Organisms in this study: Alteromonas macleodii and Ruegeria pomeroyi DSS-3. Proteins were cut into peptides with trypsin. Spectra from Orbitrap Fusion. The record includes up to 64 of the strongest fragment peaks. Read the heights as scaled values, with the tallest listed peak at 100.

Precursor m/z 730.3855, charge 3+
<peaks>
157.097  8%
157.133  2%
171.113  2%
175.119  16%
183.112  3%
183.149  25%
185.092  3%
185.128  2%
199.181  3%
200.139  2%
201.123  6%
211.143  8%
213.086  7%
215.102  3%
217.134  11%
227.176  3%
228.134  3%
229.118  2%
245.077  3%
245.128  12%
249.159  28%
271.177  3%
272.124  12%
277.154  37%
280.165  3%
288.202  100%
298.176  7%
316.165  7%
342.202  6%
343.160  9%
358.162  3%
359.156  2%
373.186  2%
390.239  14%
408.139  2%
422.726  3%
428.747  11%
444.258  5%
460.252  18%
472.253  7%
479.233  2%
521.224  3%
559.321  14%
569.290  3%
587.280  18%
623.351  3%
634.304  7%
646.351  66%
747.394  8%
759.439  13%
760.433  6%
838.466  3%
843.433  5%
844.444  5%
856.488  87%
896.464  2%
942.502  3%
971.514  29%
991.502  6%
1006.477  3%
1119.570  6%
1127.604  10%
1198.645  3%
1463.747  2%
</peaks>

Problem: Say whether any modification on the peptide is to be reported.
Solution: No, none.

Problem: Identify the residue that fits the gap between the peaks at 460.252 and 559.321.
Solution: Delta = 99.069; match: valine (V) (residue mass 99.068).

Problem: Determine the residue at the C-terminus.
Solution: Arginine, i.e. R.

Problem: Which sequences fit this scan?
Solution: YLLLDEPFAGVDPISVGDIR
Confidence: near certain

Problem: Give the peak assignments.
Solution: y_1 at 175.12, y_2 at 288.20, y_4 at 460.25, y_5 at 559.32, y_5++ at 280.17, y_6 at 646.35, y_7 at 759.44, y_8 at 856.49, y_8++ at 428.75, y_9 at 971.51, y_11 at 1127.60, y_12 at 1198.65, b_2 at 277.15, b_3 at 390.24, b_6 at 747.39, b_7 at 844.44, b_10 at 1119.57, y_2-NH3 at 271.18, a_2 at 249.16, int. GV at 157.10, int. IS-H2O at 183.11, int. PI-CO at 183.15, int. DP-CO at 185.09, int. LL-CO at 199.18, int. IS at 201.12, int. PI at 211.14, int. DP at 213.09, int. VD at 215.10, int. PF-CO at 217.13, int. LL at 227.18, int. AGV at 228.13, int. LD at 229.12, int. DE at 245.08, int. PF at 245.13, int. GVD at 272.12, int. PIS at 298.18, int. PFA at 316.17, int. LLD at 342.20, int. AGVD at 343.16, int. LDE at 358.16, int. SVGD at 359.16, int. PFAG at 373.19, int. PFAGV at 472.25, int. PISVGD at 569.29, int. PFAGVD at 587.28

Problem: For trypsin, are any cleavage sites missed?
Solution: None.

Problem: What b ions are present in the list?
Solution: b2, b3, b6, b7 and b10.

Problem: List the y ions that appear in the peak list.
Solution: y1, y2, y4, y5, y6, y7, y8, y9, y11 and y12.

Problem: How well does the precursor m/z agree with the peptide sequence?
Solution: Calculation gives m/z 730.3878, hence an error of -3.2 ppm.